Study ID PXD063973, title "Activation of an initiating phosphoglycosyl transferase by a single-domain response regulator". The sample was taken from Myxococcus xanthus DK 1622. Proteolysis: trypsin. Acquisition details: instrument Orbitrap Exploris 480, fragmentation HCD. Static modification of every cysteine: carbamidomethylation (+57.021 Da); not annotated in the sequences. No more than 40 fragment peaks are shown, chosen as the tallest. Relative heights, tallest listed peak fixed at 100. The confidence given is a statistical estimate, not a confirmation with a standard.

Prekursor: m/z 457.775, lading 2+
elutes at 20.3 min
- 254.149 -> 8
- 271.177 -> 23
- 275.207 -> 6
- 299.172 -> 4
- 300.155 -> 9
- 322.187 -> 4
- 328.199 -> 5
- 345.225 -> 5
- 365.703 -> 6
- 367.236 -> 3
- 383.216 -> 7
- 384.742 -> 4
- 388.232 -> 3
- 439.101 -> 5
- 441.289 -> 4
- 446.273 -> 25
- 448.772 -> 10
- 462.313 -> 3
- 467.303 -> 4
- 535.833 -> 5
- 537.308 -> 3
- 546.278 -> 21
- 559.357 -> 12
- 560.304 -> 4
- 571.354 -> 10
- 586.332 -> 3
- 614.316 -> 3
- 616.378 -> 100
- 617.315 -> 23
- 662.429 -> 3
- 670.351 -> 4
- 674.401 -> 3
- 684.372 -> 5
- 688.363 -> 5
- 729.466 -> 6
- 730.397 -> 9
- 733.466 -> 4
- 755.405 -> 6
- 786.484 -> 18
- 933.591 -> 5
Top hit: GAGLGLTVAR
Posterior probability: 99%
Monoisotopic mass: 913.5345 Da
Explained intensity: 54%
Backbone bonds with an ion: 6 of 9
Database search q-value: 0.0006
From protein: histidine kinase (MXAN_5715, Q1D0H0)
Residues: 357-366
Annotated peaks:
  271.177 y5-H2O 2+
  299.172 b4
  328.199 y3-NH3
  345.225 y3
  384.742 y8-H2O 2+
  446.273 y4
  448.772 parent-H2O 2+
  559.357 y5
  616.378 y6
  729.466 y7
  786.484 y8